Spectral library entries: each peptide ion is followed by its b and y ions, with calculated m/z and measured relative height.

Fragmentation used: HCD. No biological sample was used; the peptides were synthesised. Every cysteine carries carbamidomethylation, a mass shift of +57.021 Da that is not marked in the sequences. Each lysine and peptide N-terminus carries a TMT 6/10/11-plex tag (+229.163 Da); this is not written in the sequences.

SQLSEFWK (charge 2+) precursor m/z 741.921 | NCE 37
    (317.202,50.0) = b1
    (376.276,83.0) = y1
    (445.261,89.0) = b2
    (558.345,48.0) = b3
    (562.355,71.0) = y2
    (645.377,43.0) = b4
    (709.423,64.0) = y3
    (774.419,100.0) = b5
    (838.466,26.0) = y4
    (921.488,69.0) = b6
    (925.498,63.0) = y5
    (1038.582,30.0) = y6
    (1107.567,24.0) = b7
    (1166.641,16.0) = y7

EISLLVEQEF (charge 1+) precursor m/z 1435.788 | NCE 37
    (166.086,2.0) = y1
    (359.213,53.0) = b1
    (472.297,35.0) = b2
    (559.329,100.0) = b3
    (672.413,94.0) = b4
    (785.497,77.0) = b5
    (884.565,24.0) = b6
    (1013.608,12.0) = b7
    (1141.667,3.0) = b8

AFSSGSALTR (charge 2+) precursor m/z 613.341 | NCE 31
    (175.119,100.0) = y1
    (276.167,8.0) = y2
    (301.207,69.0) = b1
    (448.276,33.0) = b2
    (460.288,6.0) = y4
    (535.308,17.0) = b3
    (622.340,11.0) = b4
    (679.361,9.0) = b5
    (691.373,14.0) = y7
    (766.393,26.0) = b6
    (778.405,41.0) = y8
    (837.430,75.0) = b7
    (925.474,82.0) = y9
    (950.514,67.0) = b8
    (1051.562,52.0) = b9

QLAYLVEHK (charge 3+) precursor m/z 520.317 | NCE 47
    (257.171,25.0) = y2^2+
    (321.692,1.0) = y3^2+
    (358.229,50.0) = b1
    (376.276,65.0) = y1
    (471.313,55.0) = b2
    (513.335,29.0) = y2
    (542.350,100.0) = b3
    (642.377,11.0) = y3
    (705.413,46.0) = b4
    (741.446,5.0) = y4
    (818.497,9.0) = b5
    (917.566,1.0) = b6

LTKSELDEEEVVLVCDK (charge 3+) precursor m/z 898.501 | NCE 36
    (326.170,3.0) = y3^2+
    (343.254,9.0) = b1
    (375.704,3.0) = y4^2+
    (376.276,53.0) = y1
    (401.284,3.0) = b3^2+
    (444.302,3.0) = b2
    (491.303,12.0) = y2
    (509.321,12.0) = b5^2+
    (565.863,4.0) = b6^2+
    (623.376,37.0) = b7^2+
    (651.333,41.0) = y3
    (687.898,10.0) = b8^2+
    (750.402,35.0) = y4
    (752.419,32.0) = b9^2+
    (816.940,100.0) = b10^2+
    (863.486,40.0) = y5
    (866.474,86.0) = b11^2+
    (916.009,29.0) = b12^2+
    (962.554,21.0) = y6
    (972.551,8.0) = b13^2+
    (1061.623,6.0) = y7
    (1190.665,4.0) = y8
    (1245.745,4.0) = b7
    (1448.750,4.0) = y10
    (1632.873,3.0) = b10

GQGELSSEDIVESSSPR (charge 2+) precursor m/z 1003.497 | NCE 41
    (175.119,33.7) = y1
    (272.172,55.8) = y2
    (287.192,58.2) = b1
    (359.204,19.8) = y3
    (415.250,46.5) = b2
    (446.236,16.3) = y4
    (472.272,25.6) = b3
    (533.268,69.8) = y5
    (601.314,100.0) = b4
    (603.286,2.3) = y11^2+
    (662.310,12.8) = y6
    (714.398,40.7) = b5
    (761.379,11.6) = y7
    (801.430,25.6) = b6
    (874.463,70.9) = y8
    (888.462,9.3) = b7
    (989.490,16.3) = y9
    (1017.505,10.5) = b8
    (1118.532,3.5) = y10
    (1132.532,79.1) = b9
    (1205.564,5.8) = y11
    (1245.616,10.5) = b10
    (1292.596,9.3) = y12
    (1344.684,3.5) = b11
    (1405.681,7.0) = y13
    (1473.727,1.2) = b12
    (1534.723,2.3) = y14
    (1591.745,3.5) = y15

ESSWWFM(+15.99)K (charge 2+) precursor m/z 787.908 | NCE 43
    (359.213,80.0) = b1
    (376.276,60.0) = y1
    (446.245,56.0) = b2
    (523.311,3.0) = y2
    (533.277,100.0) = b3
    (670.380,2.0) = y3
    (719.356,73.0) = b4
    (856.459,2.0) = y4
    (905.435,30.0) = b5
    (1052.504,10.0) = b6